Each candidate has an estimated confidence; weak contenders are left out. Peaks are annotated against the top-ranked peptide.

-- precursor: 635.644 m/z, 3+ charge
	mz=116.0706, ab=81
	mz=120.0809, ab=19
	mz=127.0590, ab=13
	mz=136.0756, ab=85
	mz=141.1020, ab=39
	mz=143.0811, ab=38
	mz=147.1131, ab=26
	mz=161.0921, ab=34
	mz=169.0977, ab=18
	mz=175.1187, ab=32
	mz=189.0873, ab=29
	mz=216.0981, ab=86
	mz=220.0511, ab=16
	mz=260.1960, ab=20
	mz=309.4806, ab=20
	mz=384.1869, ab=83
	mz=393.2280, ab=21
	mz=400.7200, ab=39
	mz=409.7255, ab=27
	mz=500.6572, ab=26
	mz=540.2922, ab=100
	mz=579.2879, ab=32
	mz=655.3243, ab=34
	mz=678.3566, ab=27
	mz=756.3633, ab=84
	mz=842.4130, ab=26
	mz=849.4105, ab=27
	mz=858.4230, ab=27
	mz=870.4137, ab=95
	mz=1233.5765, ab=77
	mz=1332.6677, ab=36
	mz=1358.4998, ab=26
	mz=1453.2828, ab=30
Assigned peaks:
y1 +R	175.1187
y3 +AF	393.2280
y4 +F	540.2922
y5 +D	655.3243
y6 +T	756.3633
y7 +N	870.4137
y10 +YSL	1233.5765
y11 +V	1332.6677
y15++	858.4230
b2 +ST	189.0873
y15-H2O++	849.4105
a2	161.0921
internal PA-CO	141.1020
internal PA	169.0977
internal SQ	216.0981
internal PASQ	384.1869
immonium F	120.0809
immonium Y	136.0756
Proposed sequence: STPASQVYSLNTDFAFR selected as M+1, probability 0.90
Modified residues: none | Calculated mass: 1902.9112 Da | Intensity explained: 67% | Cleavages seen: 9 of 16 | Stretches of unproven order: S1-T2, P3-Q6, Y8-L10, A15-F16

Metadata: The sample derives from Homo sapiens. Protein digestion was performed with trypsin. Which fragmentation method? HCD.